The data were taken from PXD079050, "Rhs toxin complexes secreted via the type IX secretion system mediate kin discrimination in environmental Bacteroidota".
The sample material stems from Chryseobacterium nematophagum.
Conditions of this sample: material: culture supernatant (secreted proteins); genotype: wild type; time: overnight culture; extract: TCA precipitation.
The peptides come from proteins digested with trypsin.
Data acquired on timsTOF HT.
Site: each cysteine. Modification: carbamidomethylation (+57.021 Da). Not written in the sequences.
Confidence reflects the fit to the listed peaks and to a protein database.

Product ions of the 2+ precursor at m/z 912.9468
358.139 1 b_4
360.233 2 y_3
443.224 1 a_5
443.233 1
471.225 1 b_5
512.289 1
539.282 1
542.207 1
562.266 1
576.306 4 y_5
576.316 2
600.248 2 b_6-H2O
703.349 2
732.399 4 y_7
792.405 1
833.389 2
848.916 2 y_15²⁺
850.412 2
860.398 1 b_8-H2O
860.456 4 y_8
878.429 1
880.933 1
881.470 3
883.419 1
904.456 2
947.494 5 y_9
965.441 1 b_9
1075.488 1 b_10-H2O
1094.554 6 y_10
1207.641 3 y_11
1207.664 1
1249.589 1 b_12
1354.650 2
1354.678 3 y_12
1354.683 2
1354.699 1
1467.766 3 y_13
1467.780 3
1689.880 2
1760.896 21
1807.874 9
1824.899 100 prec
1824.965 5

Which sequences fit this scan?
AGNDIM(ox)LFSQGVSEGKR
Reliability: 99%

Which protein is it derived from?
beta-N-acetylhexosaminidase (D1631_00980, A0A3M7TCD3), residues 323 to 339 (shared; other genes: 1).